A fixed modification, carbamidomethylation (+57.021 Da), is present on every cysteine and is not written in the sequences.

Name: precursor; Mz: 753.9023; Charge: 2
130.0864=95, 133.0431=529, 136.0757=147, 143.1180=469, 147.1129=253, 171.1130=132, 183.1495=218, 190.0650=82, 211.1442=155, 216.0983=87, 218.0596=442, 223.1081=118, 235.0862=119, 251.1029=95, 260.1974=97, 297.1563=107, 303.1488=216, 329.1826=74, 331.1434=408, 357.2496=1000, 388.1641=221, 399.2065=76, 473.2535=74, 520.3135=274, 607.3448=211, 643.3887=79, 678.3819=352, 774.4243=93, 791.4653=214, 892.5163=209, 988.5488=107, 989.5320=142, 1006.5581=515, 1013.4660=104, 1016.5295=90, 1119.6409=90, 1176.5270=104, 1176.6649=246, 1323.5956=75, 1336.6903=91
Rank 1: GICGINTLASYPIK
Certainty: confident
PTMs: only the fixed ones | Theoretical neutral mass: 1505.7912 Da | Backbone bonds with an ion: 12 of 13 | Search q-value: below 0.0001 | From protein: Oryzain alpha chain (KK1_019239, A0A151TC72) | Residues whose order the peaks leave open: G1-I2
Assignments: y3+ 357.25, Imm-C(cam) 133.04, y9+ 1006.56, a2+ 143.12, internal CG 218.06, b3+ 331.14, y6+ 678.38, y4+ 520.31, y1+ 147.11, y11+ 1176.66, b4+ 388.16, internal PI-CO 183.15, a3+ 303.15, y7+ 791.47, y5+ 607.34, y8+ 892.52, internal PI 211.14, Imm-Y 136.08, y9-NH3+ 989.53, b2+ 171.11, internal SY-CO 223.11, y9-H2O+ 988.55, y2+ 260.20, internal SY 251.10, y1-NH3+ 130.09, y12+ 1336.69, y10+ 1119.64, internal NT 216.10, internal CG-CO 190.07, internal INT 329.18

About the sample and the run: Sample organism: Cajanus cajan. Experimental condition: material: leaf. Proteolytic enzyme: trypsin. For these measurements the instrument was Q Exactive HF.